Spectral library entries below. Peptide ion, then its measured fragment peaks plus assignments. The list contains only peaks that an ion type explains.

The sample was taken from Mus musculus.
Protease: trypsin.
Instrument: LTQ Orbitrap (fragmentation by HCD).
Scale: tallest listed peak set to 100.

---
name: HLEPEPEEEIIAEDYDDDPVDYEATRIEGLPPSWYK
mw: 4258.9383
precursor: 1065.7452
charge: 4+
mass_to_charge: [110.071, 129.103, 136.076, 147.113, 159.092, 185.128, 199.107, 201.087, 227.102, 241.081, 245.076, 251.103, 251.150, 259.092, 279.097, 282.144, 310.176, 312.156, 316.113, 356.145, 362.182, 380.193, 394.124, 468.223, 481.216, 485.186, 496.256, 545.737, 546.240, 606.288, 631.291, 680.341, 711.284, 759.384, 777.392, 832.382, 947.492, 961.425, 962.974, 1061.038, 1061.537, 1090.467, 1175.563, 1176.564, 1203.551, 1517.806, 1809.919, 1810.926]
relInt: [8, 12, 28, 8, 14, 9, 7, 8, 16, 8, 7, 13, 16, 13, 8, 9, 18, 11, 9, 21, 18, 23, 6, 10, 11, 23, 12, 10, 10, 60, 9, 20, 11, 9, 100, 25, 6, 29, 7, 19, 36, 100, 14, 17, 54, 7, 6, 8]
assignment: ["imm(H)", "y1-H2O", "imm(Y)", "y1", "imm(W)", "int IA", "int EP-CO", "int AE", "int EP", "int EE-H2O", "int ED", "int DY-CO", "b2", "int EE", "int DY", "int PPS", "y2", "int DPV", "int AED", "int EPE", "b3-H2O", "b3", "int DYD", "int PPSW", "b8^2", "int EPEE", "y3", "b9^2", "b9^2 M+1", "b5", "int PPSWY", "y5", "int PEPEEE", "y6-H2O", "y6", "b7", "y8", "b8", "y16^2", "y18^2", "y18^2 M+1", "b9", "a10", "a10 M+1", "b10", "y13", "y15", "y15 M+1"]
Match confidence: almost certain